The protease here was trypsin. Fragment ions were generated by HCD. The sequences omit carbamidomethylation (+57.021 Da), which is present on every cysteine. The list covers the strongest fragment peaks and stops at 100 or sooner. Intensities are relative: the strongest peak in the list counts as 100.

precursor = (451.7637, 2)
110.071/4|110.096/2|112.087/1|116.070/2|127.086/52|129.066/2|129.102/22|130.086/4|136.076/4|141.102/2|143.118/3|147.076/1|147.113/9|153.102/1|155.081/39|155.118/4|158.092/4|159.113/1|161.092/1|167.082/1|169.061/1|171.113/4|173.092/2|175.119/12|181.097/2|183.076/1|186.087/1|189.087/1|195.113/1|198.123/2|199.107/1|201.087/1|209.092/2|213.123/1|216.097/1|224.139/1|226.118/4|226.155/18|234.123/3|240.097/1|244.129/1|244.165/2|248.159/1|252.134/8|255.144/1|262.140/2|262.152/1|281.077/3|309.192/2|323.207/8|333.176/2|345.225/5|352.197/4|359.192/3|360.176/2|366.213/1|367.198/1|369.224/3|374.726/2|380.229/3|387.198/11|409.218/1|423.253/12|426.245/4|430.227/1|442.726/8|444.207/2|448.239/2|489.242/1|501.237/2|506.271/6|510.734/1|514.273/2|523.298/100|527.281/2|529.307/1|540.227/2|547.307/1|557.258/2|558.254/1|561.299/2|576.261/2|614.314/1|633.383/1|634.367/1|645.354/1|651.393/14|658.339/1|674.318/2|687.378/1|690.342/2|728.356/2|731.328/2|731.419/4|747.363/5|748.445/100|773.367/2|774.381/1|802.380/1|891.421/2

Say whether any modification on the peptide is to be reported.
No, none.

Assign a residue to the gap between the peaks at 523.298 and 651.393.
The interval measures 128.095 and matches lysine (K), residue mass 128.095.

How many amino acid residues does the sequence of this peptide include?
The peptide is 9 residues long.

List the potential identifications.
{"GPPKPGPPR": 0.99}

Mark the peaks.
[(112.087, "imm R-NH3"), (127.086, "a2+"), (155.081, "b2+"), (158.092, "y1-NH3+"), (175.119, "y1+"), (195.113, "internal PP"), (224.139, "a3+"), (226.155, "internal PK"), (234.123, "b3-H2O+"), (252.134, "b3+"), (255.144, "y2-NH3+"), (262.152, "y5++"), (323.207, "internal PPK"), (352.197, "y3-NH3+"), (366.213, "y7-NH3++"), (369.224, "y3+"), (374.726, "y7++"), (380.229, "b4+"), (409.218, "y4-NH3+"), (423.253, "y8++"), (426.245, "y4+"), (506.271, "y5-NH3+"), (523.298, "y5+"), (634.367, "y6-NH3+"), (651.393, "y6+"), (731.419, "y7-NH3+"), (748.445, "y7+")]

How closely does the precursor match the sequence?
We calculate m/z 451.7640, so the error is -0.6 ppm.

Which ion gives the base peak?
The m/z 523.298 peak is y5+, meaning the last 5 residues (PGPPR), charge 1+.

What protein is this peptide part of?
E3 ubiquitin-protein ligase RNF31 (RNF31, Q96EP0), residues 455 to 463.